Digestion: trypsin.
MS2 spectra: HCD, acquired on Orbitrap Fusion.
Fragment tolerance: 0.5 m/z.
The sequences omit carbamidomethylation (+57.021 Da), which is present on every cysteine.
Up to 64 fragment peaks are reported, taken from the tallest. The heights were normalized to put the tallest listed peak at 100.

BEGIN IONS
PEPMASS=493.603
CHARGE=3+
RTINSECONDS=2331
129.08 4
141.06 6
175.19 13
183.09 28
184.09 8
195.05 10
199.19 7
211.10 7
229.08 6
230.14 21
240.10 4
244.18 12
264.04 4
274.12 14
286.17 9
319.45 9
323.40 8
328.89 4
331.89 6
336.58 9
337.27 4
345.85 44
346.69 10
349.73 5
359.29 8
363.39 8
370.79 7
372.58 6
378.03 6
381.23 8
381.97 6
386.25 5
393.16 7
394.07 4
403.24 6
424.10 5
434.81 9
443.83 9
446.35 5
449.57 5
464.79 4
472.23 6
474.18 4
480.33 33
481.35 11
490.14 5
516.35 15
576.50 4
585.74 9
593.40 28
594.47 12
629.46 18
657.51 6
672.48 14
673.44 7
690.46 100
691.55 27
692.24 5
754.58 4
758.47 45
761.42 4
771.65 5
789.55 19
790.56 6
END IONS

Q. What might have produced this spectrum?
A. KKDGSSSVPLSFAR [high, 99%]

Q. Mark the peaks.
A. y1 +R at 175.19, y4 +SFA at 480.33, y5 +L at 593.40, y6 +P at 690.46, b5 at 516.35, b7++ +SS at 345.85, b9++ +VP at 443.83, y6-H2O at 672.48, b9-H2O++ at 434.81, y7 or b8 at 789.55, y4 isotope at 481.35, y5 isotope at 594.47, y6 isotope at 691.55